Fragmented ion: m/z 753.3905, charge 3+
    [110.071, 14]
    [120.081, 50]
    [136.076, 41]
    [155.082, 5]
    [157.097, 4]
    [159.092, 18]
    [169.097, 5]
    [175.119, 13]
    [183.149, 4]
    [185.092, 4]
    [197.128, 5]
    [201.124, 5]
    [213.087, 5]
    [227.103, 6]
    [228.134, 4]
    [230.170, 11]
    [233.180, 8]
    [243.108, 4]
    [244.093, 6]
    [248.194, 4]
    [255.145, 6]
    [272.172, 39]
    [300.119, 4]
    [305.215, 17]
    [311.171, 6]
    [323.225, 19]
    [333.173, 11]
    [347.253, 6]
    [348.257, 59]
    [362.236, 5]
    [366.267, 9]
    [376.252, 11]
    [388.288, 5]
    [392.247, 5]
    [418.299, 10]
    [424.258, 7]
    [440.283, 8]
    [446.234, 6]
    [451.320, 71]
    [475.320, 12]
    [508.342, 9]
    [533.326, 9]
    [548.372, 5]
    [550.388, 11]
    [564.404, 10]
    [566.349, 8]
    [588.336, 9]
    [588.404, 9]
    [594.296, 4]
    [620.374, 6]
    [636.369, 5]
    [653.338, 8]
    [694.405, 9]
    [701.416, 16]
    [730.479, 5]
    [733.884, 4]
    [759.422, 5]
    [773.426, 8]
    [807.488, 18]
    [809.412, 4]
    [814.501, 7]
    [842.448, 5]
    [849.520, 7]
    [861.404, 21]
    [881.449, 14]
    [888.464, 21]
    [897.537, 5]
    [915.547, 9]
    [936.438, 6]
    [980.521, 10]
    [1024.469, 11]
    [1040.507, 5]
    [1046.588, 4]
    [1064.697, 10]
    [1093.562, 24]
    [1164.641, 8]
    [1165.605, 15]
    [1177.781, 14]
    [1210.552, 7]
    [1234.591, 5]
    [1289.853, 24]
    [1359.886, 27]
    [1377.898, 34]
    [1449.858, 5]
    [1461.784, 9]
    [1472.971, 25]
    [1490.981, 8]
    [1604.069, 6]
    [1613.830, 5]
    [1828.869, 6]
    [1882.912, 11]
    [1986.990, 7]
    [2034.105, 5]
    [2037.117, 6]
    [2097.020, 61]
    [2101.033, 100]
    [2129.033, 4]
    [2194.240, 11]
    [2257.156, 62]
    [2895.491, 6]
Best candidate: (tmtpro)-APFPAAPDIPYFFPEPR + a sodium ion in place of a proton (+21.982 Da) (site open)
Probability correct: 40%
Competing matches: n/a
Measured neutral mass: 2257.150 Da
Labelled peaks: 120.081 (immonium F); 136.076 (immonium Y); 175.119 (y1); 255.145 (y2-NH3); 272.172 (y2); 305.215 (tag ion); 348.257 (a1); 376.252 (b1); 620.374 (b3); 1093.562 (b8); 1165.605 (y9); 1613.830 (b12); 1882.912 (y16); 1986.990 (b15)

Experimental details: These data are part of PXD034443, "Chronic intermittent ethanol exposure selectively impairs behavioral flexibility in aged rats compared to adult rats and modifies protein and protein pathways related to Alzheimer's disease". Source species: Rattus norvegicus. Sample details: material: hippocampus; time: aged (70 weeks old at start); tmt mix: ethanol gavage and water gavage rats; fraction: 9. Digested with trypsin. Acquired on Q Exactive HF.